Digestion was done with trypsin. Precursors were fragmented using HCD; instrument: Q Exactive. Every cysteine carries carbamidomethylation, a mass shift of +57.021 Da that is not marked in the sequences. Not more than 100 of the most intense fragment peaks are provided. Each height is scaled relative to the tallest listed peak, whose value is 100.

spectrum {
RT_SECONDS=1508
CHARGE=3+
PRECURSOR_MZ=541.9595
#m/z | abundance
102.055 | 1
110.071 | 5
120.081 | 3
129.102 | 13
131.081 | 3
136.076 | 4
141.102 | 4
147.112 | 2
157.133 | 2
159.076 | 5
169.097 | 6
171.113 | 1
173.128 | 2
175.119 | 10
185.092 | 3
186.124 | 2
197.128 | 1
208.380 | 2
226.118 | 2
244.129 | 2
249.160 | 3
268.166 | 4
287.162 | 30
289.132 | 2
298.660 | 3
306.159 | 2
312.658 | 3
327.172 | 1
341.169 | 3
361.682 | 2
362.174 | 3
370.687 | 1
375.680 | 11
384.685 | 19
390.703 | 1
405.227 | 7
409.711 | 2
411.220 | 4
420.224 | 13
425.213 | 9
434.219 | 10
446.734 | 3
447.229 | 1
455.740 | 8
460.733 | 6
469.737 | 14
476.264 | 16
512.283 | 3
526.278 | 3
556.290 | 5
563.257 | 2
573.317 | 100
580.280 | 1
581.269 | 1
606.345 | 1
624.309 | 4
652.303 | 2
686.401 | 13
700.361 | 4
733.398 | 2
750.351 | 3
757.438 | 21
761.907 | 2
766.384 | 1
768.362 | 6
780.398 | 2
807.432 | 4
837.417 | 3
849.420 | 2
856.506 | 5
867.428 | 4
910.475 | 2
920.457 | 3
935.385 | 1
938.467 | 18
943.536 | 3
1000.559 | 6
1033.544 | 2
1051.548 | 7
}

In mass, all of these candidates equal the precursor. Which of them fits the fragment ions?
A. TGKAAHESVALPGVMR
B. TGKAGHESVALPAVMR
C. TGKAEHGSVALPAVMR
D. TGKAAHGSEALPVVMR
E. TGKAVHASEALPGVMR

The peptide is TGKAEHGSVALPAVMR (C). The matched b and y ions number 6 for A, 22 for B, 26 for C, 6 for D and 6 for E.

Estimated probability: 0.99
Matched peaks:
  102.06 imm(E)
  110.07 imm(H)
  131.08 a2
  141.10 int PA-CO
  159.08 b2
  169.10 int PA
  171.11 int VA
  175.12 y1
  186.12 int GK
  244.13 b5++
  268.17 int PAV
  287.16 y5++
  289.13 y2-NH3
  306.16 y2
  312.66 b6++
  341.17 b7++
  375.68 b8-H2O++
  384.69 b8++
  405.23 y3
  425.21 b9-H2O++
  434.22 b9++
  460.73 b10-H2O++
  469.74 b10++
  476.26 y4
  526.28 b11++
  556.29 y5-NH3
  573.32 y5
  624.31 b6
  686.40 y6
  733.40 y14++
  750.35 b8-H2O
  757.44 y7
  761.91 y15++
  768.36 b8
  849.42 b9-H2O
  856.51 y8
  867.43 b9
  910.48 a10
  920.46 b10-H2O
  938.47 b10
  943.54 y9
  1000.56 y10
  1033.54 b11-H2O
  1051.55 b11